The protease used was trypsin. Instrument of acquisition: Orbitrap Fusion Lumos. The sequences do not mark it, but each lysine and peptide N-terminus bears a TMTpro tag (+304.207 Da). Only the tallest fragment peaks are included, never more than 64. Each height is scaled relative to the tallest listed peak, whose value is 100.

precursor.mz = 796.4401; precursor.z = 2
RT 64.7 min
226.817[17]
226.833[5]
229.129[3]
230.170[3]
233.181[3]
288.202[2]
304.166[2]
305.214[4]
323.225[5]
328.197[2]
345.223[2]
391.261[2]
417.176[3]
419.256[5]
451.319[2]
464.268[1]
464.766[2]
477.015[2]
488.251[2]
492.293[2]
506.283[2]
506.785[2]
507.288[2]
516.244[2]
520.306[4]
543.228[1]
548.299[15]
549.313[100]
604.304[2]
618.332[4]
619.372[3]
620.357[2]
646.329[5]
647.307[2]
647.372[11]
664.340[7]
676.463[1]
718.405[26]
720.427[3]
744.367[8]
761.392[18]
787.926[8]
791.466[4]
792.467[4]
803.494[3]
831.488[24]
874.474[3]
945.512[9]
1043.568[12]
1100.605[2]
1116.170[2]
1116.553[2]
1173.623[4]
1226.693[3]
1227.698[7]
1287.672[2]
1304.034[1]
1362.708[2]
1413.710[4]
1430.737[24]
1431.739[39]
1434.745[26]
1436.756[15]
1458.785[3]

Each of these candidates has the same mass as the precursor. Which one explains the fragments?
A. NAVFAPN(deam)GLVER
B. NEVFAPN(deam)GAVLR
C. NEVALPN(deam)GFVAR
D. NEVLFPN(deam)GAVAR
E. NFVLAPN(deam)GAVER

Answer C: NEVALPN(deam)GFVAR. Matched b and y ions per candidate: 3 for A, 6 for B, 14 for C, 6 for D and 3 for E.

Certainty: 99%
Explained peaks:
  229.129 y2-NH3
  304.166 internal GFV
  305.214 tag ion
  328.197 y3-NH3
  345.223 y3
  391.261 a1
  417.176 internal PN(deam)GF
  419.256 b1
  492.293 y4
  516.244 internal PN(deam)GFV
  520.306 a2
  548.299 b2
  549.313 y5
  619.372 a3
  647.307 y6-NH3
  647.372 b3
  664.340 y6
  718.405 b4
  744.367 y7-NH3
  761.392 y7
  787.926 precursor-NH3(2+)
  803.494 a5
  831.488 b5
  874.474 y8
  945.512 y9
  1043.568 b7
  1173.623 y11